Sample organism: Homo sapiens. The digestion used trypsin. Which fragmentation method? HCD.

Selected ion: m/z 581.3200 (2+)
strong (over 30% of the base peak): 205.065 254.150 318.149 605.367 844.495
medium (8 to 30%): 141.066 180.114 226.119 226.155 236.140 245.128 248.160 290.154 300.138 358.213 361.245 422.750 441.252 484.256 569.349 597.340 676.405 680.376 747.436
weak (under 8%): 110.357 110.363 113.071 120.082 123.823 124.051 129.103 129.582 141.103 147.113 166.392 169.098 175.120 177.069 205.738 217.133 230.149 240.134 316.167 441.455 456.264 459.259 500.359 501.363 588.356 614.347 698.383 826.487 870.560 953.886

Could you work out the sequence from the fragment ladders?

Precursor record: m/z 581.3200 | charge 2+ | neutral mass 1160.625 Da.

y-ion series, C-terminus onward, starting at 19.018 (water plus a proton):
y1 147.113: +128.095 = K
y2 248.160: +101.047 = T
y3 361.245: +113.085 = L/I
y5 605.367: +244.122 = tentatively F + P, or L/I + M, order unknown
y6 676.405: +71.038 = A
y7 747.436: +71.031 = A
y8 844.495: +97.059 = P
From the final y ion to the whole peptide (MH+): 317.14 = tentatively M + W, order unknown

In the b series, reading runs from the N-terminus and begins at a proton (1.007):
b2 205.065: +204.058 = tentatively G + M(+15.99), order unknown
b3 318.149: +113.084 = L/I

From these steps alone: [204.058 Da]LPAA[244.122 Da]LTK. L is written for L/I.

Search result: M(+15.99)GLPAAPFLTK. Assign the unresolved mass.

- M(+15.99)G: calculated 204.057, observed 204.058
- PF: calculated 244.121, observed 244.122
Peptide mass: 1160.626 Da (calculated).

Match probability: 99%
Annotated peaks: {"120.082": "F immonium", "129.103": "y1-H2O", "141.066": "b2-CH4SO", "141.103": "internal PA-CO", "147.113": "y1", "169.098": "internal PA", "177.069": "a2", "205.065": "b2", "217.133": "internal PF-CO", "230.149": "y2-H2O", "240.134": "internal PAA", "245.128": "internal PF", "248.160": "y2", "254.150": "b3-CH4SO", "290.154": "a3", "300.138": "b3-H2O", "316.167": "internal APF", "318.149": "b3", "358.213": "internal PFL", "361.245": "y3", "422.750": "y8(2+)", "459.259": "internal PFLT", "484.256": "internal PAAPF", "597.340": "internal PAAPFL", "605.367": "y5", "676.405": "y6", "747.436": "y7", "826.487": "y8-H2O", "844.495": "y8"}